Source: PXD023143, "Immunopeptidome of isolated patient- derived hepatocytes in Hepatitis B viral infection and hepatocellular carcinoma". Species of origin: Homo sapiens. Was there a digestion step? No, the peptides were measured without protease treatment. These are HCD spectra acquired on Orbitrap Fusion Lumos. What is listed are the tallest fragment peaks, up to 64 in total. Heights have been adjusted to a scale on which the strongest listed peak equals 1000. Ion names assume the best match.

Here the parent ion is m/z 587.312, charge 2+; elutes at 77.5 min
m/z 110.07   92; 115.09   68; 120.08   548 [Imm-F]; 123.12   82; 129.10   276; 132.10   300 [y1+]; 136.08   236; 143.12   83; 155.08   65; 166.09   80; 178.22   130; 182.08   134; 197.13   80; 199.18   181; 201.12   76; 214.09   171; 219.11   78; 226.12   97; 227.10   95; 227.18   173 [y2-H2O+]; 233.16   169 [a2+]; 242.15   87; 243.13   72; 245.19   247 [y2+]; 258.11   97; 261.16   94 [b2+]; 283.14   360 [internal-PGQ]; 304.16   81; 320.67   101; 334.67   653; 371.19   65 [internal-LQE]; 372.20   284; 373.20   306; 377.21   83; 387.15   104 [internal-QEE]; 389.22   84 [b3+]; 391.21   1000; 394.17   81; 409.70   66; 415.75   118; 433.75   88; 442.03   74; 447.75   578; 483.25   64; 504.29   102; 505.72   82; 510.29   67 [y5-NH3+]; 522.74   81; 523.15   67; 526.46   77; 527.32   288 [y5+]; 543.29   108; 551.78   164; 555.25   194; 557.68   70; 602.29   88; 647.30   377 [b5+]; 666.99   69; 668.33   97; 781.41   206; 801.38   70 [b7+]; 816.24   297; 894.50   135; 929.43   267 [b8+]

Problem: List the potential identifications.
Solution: FLQEEPGQLL, confident

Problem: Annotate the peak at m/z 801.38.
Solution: That peak, m/z 801.38, is b7+: the first 7 residues (FLQEEPG), charge 1+.

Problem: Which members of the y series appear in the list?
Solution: y1, y2 and y5.

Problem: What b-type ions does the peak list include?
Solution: b2, b3, b5, b7 and b8.